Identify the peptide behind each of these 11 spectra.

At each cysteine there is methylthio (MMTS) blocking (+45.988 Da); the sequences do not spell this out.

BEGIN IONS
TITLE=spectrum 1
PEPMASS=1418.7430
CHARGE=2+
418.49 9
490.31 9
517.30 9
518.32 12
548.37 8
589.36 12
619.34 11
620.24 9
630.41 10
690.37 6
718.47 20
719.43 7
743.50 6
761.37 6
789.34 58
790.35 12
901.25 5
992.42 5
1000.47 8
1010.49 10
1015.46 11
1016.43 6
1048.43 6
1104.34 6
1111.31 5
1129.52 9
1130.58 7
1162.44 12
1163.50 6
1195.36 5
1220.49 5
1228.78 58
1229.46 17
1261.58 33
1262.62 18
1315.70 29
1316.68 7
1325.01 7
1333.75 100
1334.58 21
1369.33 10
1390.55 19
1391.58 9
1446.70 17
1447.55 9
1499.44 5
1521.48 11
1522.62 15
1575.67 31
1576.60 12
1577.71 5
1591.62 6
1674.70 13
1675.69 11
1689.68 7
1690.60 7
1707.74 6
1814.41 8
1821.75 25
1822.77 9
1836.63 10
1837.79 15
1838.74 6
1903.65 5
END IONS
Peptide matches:
  VAPIHAEAPEFVEMSVEQEILVTGIK - 0.99
Mods: none | Formula: C128H206N30O40S | Calculated monoisotopic mass: 2835.4728 Da | Taxon: Bemisia tabaci
Annotated peaks: {"490.31": "a5", "517.30": "y5", "518.32": "b5", "589.36": "b6", "630.41": "y6", "690.37": "a7", "718.47": "b7", "719.43": "b7+i", "743.50": "y7", "761.37": "a8", "789.34": "b8", "790.35": "b8+i", "1000.47": "y9", "1015.46": "b10", "1016.43": "b10+i", "1129.52": "y10", "1130.58": "y10+i", "1162.44": "b11", "1163.50": "b11+i", "1228.78": "y11 or y22^2", "1261.58": "b12", "1262.62": "b12+i", "1315.70": "y12", "1316.68": "y12+i", "1333.75": "y24^2", "1369.33": "y25^2", "1390.55": "b13", "1391.58": "b13+i", "1446.70": "y13", "1447.55": "y13+i", "1521.48": "b14", "1575.67": "y14", "1576.60": "y14+i", "1591.62": "b15-NH3", "1674.70": "y15", "1675.69": "y15+i", "1689.68": "b16-H2O", "1690.60": "b16-H2O+i", "1707.74": "b16", "1821.75": "y16", "1822.77": "y16+i", "1836.63": "b17"}

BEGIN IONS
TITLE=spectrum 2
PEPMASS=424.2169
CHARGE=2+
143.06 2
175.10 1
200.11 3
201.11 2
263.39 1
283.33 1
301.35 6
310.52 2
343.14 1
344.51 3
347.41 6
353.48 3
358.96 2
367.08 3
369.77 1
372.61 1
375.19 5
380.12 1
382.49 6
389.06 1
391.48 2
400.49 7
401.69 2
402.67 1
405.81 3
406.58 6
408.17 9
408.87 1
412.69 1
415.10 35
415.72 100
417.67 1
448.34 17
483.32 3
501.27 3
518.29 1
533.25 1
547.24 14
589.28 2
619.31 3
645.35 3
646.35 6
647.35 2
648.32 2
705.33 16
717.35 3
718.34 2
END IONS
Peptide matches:
  AAGTVTGDR - 0.99
Mods: none | Formula: C33H58N12O14 | Calculated monoisotopic mass: 846.4195 Da | Taxon: Bemisia tabaci
Annotated peaks: {"143.06": "b2", "200.11": "b3", "301.35": "b4", "347.41": "y3", "353.48": "y7^2", "415.10": "parent-H2O^2", "448.34": "y4", "483.32": "b6-H2O", "501.27": "b6", "547.24": "y5", "645.35": "a8", "705.33": "y7"}

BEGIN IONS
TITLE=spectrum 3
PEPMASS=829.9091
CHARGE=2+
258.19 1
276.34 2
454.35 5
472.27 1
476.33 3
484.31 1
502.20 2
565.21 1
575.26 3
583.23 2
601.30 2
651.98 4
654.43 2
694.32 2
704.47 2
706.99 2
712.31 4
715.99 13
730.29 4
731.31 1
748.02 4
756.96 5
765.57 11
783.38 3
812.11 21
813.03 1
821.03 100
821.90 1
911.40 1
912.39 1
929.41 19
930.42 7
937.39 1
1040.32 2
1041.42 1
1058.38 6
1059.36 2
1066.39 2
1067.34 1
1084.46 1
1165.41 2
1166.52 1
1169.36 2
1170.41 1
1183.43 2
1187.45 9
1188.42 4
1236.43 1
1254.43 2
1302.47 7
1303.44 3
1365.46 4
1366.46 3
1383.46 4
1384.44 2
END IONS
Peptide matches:
  EVKDEEPKEVAEEK - 0.99
Mods: none | Formula: C70H115N17O29 | Calculated monoisotopic mass: 1657.8047 Da | Taxon: Bemisia tabaci
Annotated peaks: {"575.26": "y5", "651.98": "y11^2", "712.31": "b6-H2O", "715.99": "y12^2", "730.29": "b6", "731.31": "b6+i", "765.57": "y13^2", "821.03": "parent-H2O^2", "929.41": "y8", "930.42": "y8+i", "1058.38": "y9", "1059.36": "y9+i", "1066.39": "b9-H2O", "1183.43": "b10", "1187.45": "y10", "1188.42": "y10+i", "1302.47": "y11", "1303.44": "y11+i", "1365.46": "b12-H2O", "1383.46": "b12", "1384.44": "b12+i"}

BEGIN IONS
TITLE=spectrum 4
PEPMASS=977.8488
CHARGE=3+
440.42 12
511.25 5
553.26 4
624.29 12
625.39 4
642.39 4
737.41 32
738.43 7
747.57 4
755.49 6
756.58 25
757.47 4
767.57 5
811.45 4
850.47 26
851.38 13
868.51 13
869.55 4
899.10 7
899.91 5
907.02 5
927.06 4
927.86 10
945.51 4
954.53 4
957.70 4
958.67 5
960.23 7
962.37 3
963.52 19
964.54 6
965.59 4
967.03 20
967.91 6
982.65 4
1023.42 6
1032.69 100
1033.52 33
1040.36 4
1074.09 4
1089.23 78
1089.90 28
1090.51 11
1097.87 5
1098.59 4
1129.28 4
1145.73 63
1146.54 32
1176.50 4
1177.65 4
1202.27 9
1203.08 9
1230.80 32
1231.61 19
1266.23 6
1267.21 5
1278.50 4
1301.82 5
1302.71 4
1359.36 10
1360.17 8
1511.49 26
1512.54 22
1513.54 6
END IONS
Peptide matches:
  TIDAAGLLLLPGGIDPHTHLDVEFMGTK - 0.90
Mods: none | Formula: C132H211N33O40S | Calculated monoisotopic mass: 2930.5212 Da | Taxon: Bemisia tabaci
Annotated peaks: {"511.25": "b6-H2O", "624.29": "b7-H2O", "625.39": "b7-H2O+i", "642.39": "b7", "737.41": "b8-H2O", "738.43": "b8-H2O+i", "755.49": "b8", "756.58": "y13^2", "811.45": "y7", "850.47": "b9-H2O", "851.38": "b9-H2O+i", "868.51": "b9", "869.55": "b9+i", "899.10": "y16^2", "927.86": "y17^2", "963.52": "b10-H2O", "964.54": "b10-H2O+i", "967.03": "y18-H2O^2", "1032.69": "y19^2", "1089.23": "y20^2", "1145.73": "y21^2", "1176.50": "y10", "1202.27": "y22^2", "1230.80": "y23^2", "1266.23": "y24^2", "1301.82": "y25^2", "1359.36": "y26^2", "1511.49": "y13", "1512.54": "y13+i"}

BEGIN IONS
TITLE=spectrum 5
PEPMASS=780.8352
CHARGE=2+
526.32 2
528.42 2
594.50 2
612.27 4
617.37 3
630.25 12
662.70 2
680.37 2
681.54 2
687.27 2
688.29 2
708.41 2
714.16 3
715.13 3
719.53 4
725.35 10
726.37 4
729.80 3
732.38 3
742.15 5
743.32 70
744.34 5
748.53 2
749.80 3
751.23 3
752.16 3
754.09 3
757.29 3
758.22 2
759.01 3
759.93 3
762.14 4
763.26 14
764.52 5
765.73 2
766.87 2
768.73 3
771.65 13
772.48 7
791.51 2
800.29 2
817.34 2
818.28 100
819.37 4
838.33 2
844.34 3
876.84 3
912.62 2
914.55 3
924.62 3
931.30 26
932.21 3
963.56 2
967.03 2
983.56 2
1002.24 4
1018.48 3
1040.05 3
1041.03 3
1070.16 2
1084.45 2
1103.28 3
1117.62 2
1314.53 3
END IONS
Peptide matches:
  EAQETALPDDDEDL - 0.90
Mods: none | Formula: C63H97N15O31 | Calculated monoisotopic mass: 1559.6475 Da
Annotated peaks: {"612.27": "b6-H2O", "630.25": "b6", "725.35": "b7-H2O", "743.32": "b7", "744.34": "b7+i", "771.65": "parent-H2O^2", "800.29": "y7-H2O", "818.28": "y7", "819.37": "y7+i", "931.30": "y8", "932.21": "y8+i", "1314.53": "b12"}

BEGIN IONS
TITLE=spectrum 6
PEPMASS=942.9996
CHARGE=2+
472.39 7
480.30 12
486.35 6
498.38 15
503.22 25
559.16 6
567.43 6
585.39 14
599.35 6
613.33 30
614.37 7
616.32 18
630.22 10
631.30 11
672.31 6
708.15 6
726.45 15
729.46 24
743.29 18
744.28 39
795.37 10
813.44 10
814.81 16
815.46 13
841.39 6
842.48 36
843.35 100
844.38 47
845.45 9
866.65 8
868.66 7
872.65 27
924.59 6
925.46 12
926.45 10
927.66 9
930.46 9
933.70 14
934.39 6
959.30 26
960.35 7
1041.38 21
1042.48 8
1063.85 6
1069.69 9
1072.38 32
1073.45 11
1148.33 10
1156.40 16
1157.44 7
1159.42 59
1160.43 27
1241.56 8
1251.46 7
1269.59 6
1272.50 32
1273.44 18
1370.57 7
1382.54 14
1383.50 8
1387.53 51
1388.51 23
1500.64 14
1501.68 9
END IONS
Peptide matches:
  [Acetyl]-VDKIDLSLDDIINQNK - 0.99
Mods: acetylation on the N-terminus | Formula: C81H137N21O30 | Calculated monoisotopic mass: 1883.9840 Da | Taxon: Bemisia tabaci
Annotated peaks: {"480.30": "y8^2", "503.22": "y4", "616.32": "y5", "708.15": "b6-H2O", "795.37": "b7-H2O", "814.81": "y14^2", "933.70": "parent-H2O^2", "959.30": "y8", "960.35": "y8+i", "1041.38": "b9", "1042.48": "b9+i", "1072.38": "y9", "1073.45": "y9+i", "1156.40": "b10", "1157.44": "b10+i", "1159.42": "y10", "1160.43": "y10+i", "1251.46": "b11-H2O", "1269.59": "b11", "1272.50": "y11", "1273.44": "y11+i", "1370.57": "y12-NH3", "1382.54": "b12", "1383.50": "b12+i", "1387.53": "y12", "1388.51": "y12+i", "1500.64": "y13", "1501.68": "y13+i"}

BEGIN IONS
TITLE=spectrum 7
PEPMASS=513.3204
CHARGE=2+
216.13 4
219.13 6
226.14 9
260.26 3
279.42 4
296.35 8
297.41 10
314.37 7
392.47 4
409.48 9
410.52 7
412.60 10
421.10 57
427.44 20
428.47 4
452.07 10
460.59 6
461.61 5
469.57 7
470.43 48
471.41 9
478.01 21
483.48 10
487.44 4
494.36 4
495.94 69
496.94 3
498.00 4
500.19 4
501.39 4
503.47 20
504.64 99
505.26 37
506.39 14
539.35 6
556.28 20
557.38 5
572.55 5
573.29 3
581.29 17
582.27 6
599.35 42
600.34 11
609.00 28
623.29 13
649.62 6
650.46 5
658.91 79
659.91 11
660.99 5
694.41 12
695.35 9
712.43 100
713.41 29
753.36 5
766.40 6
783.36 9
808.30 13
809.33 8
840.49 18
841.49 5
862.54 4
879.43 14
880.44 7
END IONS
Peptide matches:
  ANKLEPLLK - 0.99
Mods: none | Formula: C47H84N12O13 | Calculated monoisotopic mass: 1024.6281 Da | Taxon: Bemisia tabaci
Annotated peaks: {"260.26": "y2", "421.10": "y7^2", "470.43": "y4", "471.41": "y4+i", "478.01": "y8^2", "504.64": "parent-H2O^2", "505.26": "parent-NH3^2", "539.35": "b5-NH3", "556.28": "b5", "557.38": "b5+i", "581.29": "y5-H2O", "599.35": "y5", "600.34": "y5+i", "694.41": "y6-H2O", "712.43": "y6", "713.41": "y6+i", "766.40": "b7", "840.49": "y7", "841.49": "y7+i", "862.54": "b8-NH3", "879.43": "b8", "880.44": "b8+i"}

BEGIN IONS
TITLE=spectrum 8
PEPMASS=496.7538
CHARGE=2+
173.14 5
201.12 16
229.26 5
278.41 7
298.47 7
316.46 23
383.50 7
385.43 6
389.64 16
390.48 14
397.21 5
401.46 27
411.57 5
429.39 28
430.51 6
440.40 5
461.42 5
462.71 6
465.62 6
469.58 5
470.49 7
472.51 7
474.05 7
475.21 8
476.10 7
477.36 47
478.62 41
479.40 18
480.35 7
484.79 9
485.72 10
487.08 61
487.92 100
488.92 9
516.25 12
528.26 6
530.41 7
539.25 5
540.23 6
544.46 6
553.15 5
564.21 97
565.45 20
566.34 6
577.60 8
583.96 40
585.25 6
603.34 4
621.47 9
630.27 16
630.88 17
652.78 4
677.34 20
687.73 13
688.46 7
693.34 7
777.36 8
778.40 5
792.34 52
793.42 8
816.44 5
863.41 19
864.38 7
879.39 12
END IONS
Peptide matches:
  LSDLSSSQR - 0.99
Mods: none | Formula: C39H69N13O17 | Calculated monoisotopic mass: 991.4934 Da | Taxon: Bemisia tabaci
Annotated peaks: {"173.14": "a2", "201.12": "b2", "477.36": "y4", "487.92": "parent-H2O^2", "516.25": "b5", "564.21": "y5", "585.25": "b6-H2O", "603.34": "b6", "677.34": "y6", "792.34": "y7", "793.42": "y7+i", "879.39": "y8"}

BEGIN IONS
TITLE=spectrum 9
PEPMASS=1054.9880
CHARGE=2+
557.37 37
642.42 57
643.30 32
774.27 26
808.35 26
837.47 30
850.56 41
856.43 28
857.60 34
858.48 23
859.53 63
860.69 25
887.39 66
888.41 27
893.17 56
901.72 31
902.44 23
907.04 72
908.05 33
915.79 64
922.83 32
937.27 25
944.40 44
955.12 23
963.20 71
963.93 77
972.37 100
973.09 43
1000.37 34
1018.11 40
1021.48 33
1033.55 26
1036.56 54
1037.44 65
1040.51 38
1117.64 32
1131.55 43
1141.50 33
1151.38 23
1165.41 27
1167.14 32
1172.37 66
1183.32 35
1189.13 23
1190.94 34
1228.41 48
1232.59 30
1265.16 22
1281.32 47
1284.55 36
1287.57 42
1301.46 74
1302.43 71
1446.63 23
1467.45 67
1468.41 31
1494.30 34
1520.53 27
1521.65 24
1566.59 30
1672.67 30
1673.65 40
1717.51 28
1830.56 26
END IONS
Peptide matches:
  AKDVEVGNMLDEGDEDLLF - 0.90
Mods: none | Formula: C90H141N21O35S | Calculated monoisotopic mass: 2107.9620 Da | Taxon: Bemisia tabaci
Annotated peaks: {"642.42": "b6", "643.30": "b6+i", "808.35": "y7", "937.27": "y8", "944.40": "b9", "1165.41": "y10", "1172.37": "b11", "1301.46": "b12", "1302.43": "b12+i", "1467.45": "y13", "1468.41": "y13+i", "1566.59": "y14", "1717.51": "b16", "1830.56": "b17"}

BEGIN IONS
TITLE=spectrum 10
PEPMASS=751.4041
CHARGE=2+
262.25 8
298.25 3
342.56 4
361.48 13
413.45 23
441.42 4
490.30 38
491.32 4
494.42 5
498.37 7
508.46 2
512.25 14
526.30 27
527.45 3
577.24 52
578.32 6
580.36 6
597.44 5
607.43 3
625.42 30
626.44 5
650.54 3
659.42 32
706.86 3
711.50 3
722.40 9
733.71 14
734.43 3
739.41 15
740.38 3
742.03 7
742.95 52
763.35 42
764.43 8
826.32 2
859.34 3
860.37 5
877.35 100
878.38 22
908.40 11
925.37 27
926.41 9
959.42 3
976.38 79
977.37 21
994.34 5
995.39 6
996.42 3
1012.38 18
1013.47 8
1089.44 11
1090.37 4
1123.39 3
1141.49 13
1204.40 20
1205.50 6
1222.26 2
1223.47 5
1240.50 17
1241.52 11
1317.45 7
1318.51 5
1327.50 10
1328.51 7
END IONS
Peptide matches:
  AILDIVNWSEVSR - 0.99
Mods: none | Formula: C67H108N18O21 | Calculated monoisotopic mass: 1500.7936 Da
Annotated peaks: {"262.25": "y2", "298.25": "b3", "413.45": "b4", "490.30": "y4", "491.32": "y4+i", "498.37": "a5", "526.30": "b5", "527.45": "b5+i", "577.24": "y5", "578.32": "y5+i", "607.43": "b6-H2O", "625.42": "b6", "626.44": "b6+i", "659.42": "y11^2", "722.40": "b7-NH3", "739.41": "b7", "740.38": "b7+i", "763.35": "y6", "764.43": "y6+i", "859.34": "y7-H2O", "860.37": "y7-NH3", "877.35": "y7", "878.38": "y7+i", "908.40": "b8-NH3", "925.37": "b8", "926.41": "b8+i", "959.42": "y8-NH3", "976.38": "y8", "977.37": "y8+i", "994.34": "b9-H2O", "995.39": "b9-NH3", "996.42": "b9-NH3+i", "1012.38": "b9", "1013.47": "b9+i", "1089.44": "y9", "1090.37": "y9+i", "1123.39": "b10-H2O", "1141.49": "b10", "1204.40": "y10", "1205.50": "y10+i", "1223.47": "b11-NH3", "1240.50": "b11", "1241.52": "b11+i", "1327.50": "b12", "1328.51": "b12+i"}

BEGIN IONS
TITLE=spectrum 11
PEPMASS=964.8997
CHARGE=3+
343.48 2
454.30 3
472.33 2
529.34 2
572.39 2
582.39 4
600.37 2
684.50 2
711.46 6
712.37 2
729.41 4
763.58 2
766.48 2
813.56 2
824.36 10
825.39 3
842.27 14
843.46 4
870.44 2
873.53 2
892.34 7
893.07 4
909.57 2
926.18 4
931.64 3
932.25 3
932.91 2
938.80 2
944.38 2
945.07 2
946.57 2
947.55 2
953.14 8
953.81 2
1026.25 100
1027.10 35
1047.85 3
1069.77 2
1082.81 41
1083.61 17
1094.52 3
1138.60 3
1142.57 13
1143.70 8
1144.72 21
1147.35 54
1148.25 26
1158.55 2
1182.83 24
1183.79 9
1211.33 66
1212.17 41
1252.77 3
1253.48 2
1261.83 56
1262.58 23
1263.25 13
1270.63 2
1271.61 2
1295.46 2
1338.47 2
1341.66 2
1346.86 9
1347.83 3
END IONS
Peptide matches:
  VTGLTGAEIPSELVAIAKPVLTTPVFLR - 0.90
Mods: none | Formula: C134H226N32O38 | Calculated monoisotopic mass: 2891.6736 Da | Taxon: Bemisia tabaci
Annotated peaks: {"472.33": "b5", "529.34": "b6", "729.41": "b8", "763.58": "y14^2", "824.36": "b9-H2O", "825.39": "b9-H2O+i", "842.27": "b9", "843.46": "b9+i", "946.57": "y8", "947.55": "y8+i", "1026.25": "y19^2 or b11", "1082.81": "y20^2", "1142.57": "y10", "1143.70": "y10+i", "1147.35": "y21^2", "1182.83": "y22^2", "1211.33": "y23^2", "1261.83": "y24^2", "1346.86": "y26^2"}

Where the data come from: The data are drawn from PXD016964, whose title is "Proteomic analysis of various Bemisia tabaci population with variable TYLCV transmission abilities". Biological source: Bemisia tabaci. Adults ground in liquid nitrogen, TCA-acetone precipitation, urea solubilisation, DTT reduction, MMTS blocking, trypsin digestion, SPE desalting; nanoLC C18 on LTQ Orbitrap Velos, top-10 DDA, triplicate injections with blanks. Sample details: material: whole adult insects; medium: cotton seedlings. Cleaved with trypsin. Analysis was carried out on LTQ Orbitrap Velos. Expect fragment mass errors of up to 0.5 m/z.